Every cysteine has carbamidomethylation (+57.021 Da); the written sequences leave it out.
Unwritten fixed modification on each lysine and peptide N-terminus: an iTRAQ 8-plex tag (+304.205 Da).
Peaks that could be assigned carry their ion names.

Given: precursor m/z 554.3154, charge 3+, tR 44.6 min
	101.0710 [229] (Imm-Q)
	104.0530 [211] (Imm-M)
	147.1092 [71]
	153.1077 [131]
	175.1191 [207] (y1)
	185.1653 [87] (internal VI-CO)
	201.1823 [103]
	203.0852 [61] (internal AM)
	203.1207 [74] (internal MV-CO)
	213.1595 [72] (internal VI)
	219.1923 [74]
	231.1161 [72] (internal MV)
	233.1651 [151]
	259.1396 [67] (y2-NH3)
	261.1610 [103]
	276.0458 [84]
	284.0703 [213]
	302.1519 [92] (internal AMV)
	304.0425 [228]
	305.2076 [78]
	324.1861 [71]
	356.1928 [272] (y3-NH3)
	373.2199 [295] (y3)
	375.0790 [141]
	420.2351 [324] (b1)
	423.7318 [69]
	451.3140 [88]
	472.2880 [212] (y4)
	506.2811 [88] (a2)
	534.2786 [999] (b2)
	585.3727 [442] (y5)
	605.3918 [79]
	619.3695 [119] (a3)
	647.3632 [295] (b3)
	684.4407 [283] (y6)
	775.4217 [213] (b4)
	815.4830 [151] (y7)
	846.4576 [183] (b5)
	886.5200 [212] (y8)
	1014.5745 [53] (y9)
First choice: DNIQAMVIVPTR
Estimated confidence: very high
Other candidates: none close
Elemental formula: C65[13C]7H125N20[15N]O21S | Monoisotopic mass: 1659.9285 Da | Backbone bonds with an ion: 10 of 11 | Organism: Capra hircus

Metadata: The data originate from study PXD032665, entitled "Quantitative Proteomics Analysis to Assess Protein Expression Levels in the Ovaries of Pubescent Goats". The sample was taken from Capra hircus. The digesting enzyme was trypsin. The mass spectrometer used for acquisition was Q Exactive HF.